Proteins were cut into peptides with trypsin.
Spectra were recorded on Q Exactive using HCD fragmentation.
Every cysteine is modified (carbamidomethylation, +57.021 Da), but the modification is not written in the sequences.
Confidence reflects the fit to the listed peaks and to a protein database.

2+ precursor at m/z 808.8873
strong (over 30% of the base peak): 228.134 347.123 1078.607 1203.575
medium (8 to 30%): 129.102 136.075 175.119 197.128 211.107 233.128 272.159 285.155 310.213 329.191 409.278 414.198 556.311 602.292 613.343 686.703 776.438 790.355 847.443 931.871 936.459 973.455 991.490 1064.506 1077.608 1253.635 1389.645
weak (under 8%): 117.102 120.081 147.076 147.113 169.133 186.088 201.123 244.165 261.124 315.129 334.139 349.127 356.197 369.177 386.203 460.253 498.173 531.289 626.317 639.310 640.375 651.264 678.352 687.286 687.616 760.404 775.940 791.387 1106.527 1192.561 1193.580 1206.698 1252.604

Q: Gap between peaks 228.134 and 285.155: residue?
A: The interval measures 57.021 and matches glycine (G), residue mass 57.021.

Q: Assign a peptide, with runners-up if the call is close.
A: VQGEPDGSSFPNGGIR - near certain

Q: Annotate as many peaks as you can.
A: 1203.575 (y12+); 228.134 (b2+); 602.292 (y12++); 175.119 (y1+); 285.155 (b3+); 1389.645 (y14+); 613.343 (y6+); 414.198 (b4+); 991.490 (y10+); 847.443 (y8+); 211.107 (b2-NH3+); 315.129 (QGE internal); 386.203 (a4+); 120.081 (immonium F); 760.404 (y7+); 1106.527 (y11+)

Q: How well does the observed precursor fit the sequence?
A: The error is +0.6 ppm relative to the theoretical m/z of 808.8868.